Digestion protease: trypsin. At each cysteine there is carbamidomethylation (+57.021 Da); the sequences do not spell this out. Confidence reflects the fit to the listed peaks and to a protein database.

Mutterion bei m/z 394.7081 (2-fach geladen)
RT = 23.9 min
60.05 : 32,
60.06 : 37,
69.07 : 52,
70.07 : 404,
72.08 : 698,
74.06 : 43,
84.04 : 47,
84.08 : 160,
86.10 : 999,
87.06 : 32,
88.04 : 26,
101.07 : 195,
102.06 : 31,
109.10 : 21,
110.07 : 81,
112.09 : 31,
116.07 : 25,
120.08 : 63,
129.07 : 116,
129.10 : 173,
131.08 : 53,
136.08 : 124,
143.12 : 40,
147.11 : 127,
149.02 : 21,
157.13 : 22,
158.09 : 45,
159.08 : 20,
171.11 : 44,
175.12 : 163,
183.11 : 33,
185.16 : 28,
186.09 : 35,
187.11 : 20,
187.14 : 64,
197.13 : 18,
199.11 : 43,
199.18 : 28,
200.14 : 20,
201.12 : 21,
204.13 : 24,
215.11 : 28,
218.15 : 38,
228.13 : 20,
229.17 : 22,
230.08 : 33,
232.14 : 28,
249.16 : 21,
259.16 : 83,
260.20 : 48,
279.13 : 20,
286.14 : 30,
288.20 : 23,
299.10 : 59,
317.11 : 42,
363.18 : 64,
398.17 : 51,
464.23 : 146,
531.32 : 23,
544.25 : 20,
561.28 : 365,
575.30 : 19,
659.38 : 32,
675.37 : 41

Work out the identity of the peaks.
72.08 imm. V, 70.07 imm. P, 561.28 y5, 101.07 a2, 175.12 y1, 464.23 y4, 129.07 b2, 363.18 y3, 158.09 y1-NH3, 171.11 AV internal, 199.11 PT internal, 74.06 imm. T, 143.12 AV-CO internal, 112.09 imm. R-NH3, 232.14 y2, 215.11 y2-NH3, 200.14 a3, 228.13 b3, 544.25 y5-NH3, 197.13 VP internal

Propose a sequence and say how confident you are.
1. GAVPTMGR (0.99)

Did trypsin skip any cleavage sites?
No site was missed.

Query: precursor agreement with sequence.
Calculation gives m/z 394.7078, hence an error of +0.7 ppm.

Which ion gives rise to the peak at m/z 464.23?
Ion y4 is the peak at m/z 464.23: the last 4 residues (TMGR), charge 1+.

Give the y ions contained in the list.
y1, y2, y3, y4 and y5.